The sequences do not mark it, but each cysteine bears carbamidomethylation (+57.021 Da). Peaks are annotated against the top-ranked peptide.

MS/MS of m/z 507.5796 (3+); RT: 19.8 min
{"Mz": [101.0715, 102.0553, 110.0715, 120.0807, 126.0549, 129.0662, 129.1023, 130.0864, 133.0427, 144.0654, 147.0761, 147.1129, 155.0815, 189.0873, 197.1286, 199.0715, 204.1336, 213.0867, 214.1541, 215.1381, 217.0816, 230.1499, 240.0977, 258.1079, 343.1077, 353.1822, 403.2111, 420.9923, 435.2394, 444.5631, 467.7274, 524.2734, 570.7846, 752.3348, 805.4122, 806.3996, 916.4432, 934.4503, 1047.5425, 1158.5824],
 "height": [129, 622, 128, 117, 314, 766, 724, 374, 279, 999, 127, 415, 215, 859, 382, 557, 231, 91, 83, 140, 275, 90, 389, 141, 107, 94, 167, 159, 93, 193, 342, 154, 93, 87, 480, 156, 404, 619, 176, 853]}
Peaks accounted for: a(2) at 189.0873; y(10)-NH3 at 1158.5824; y(1)-H2O at 129.1023; E immonium at 102.0553; y(8) at 934.4503; b(2)-H2O at 199.0715; y(7) at 805.4122; y(1) at 147.1129; y(8)-H2O at 916.4432; int. EQ-H2O at 240.0977; y(1)-NH3 at 130.0864; y(8)++ at 467.7274; b(2) at 217.0816; y(2) at 204.1336; y(9) at 1047.5425; y(7)++ at 403.2111; y(9)++ at 524.2734; int. EQ at 258.1079; Q immonium at 101.0715
Candidate: DTEQIESERTQGK 99%
Modifications: none | Mass error: +3.6 ppm | Matched intensity: 63% | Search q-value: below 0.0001 | Neutral mass: 1519.717 Da | Order not fixed by the main ion series: D1-T2, E3-Q4, S7-Q11

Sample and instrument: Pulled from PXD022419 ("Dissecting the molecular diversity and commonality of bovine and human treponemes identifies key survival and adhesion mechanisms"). Experimental condition: material: cell pellet. Digest: trypsin. Instrument | Q Exactive.